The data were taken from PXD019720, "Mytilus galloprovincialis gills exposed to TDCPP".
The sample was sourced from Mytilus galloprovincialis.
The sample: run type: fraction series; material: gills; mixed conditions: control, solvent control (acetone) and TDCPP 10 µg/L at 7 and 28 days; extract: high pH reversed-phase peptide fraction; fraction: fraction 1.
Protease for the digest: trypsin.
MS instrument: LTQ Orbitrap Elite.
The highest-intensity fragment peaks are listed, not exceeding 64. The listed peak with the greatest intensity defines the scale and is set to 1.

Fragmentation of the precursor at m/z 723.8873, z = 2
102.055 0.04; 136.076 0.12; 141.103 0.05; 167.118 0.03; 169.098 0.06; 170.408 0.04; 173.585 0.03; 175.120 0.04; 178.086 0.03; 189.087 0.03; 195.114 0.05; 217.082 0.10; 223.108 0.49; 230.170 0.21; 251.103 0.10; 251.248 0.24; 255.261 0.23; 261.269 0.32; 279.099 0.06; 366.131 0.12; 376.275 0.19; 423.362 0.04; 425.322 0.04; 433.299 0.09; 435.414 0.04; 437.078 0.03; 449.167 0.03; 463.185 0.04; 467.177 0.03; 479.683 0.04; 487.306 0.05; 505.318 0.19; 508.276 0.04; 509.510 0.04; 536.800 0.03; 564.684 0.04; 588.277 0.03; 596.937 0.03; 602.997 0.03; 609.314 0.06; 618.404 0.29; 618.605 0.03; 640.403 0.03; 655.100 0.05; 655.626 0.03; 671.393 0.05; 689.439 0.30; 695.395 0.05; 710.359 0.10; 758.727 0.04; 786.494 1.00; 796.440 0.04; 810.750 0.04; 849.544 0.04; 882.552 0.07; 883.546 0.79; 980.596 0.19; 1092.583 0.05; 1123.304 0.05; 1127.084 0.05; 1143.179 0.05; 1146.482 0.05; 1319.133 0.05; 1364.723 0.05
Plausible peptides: {"SYDTPPPALEK(tmt)": "99%"}
PTMs: a TMT 6/10/11-plex tag on K11; Formula: C63[13C]4H104N13[15N]O21; Theoretical neutral mass: 1445.7605 Da; Error: -0.3 ppm; Matched intensity: 65%; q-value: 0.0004; Source protein: phosphoglycerate mutase (2,3-diphosphoglycerate-dependent) (MGAL_10B040287, A0A8B6FA55); Location: 118-128; Species: Mytilus galloprovincialis; Precursor neutral mass: 1445.760 Da; Residues the ladder does not order: S1-Y2
Identified fragments:
376.275 → y1
505.318 → y2
618.404 → y3
689.439 → y4
786.494 → y5
883.546 → y6
980.596 → y7
251.103 → b2
366.131 → b3
467.177 → b4
487.306 → y2-H2O
449.167 → b4-H2O
223.108 → a2
141.103 → int. PA-CO
167.118 → int. PP-CO
169.098 → int. PA
189.087 → int. DT-CO
195.114 → int. PP
217.082 → int. DT
279.099 → int. YD
508.276 → int. PPALE
102.055 → immonium E
136.076 → immonium Y
230.170 → intact tag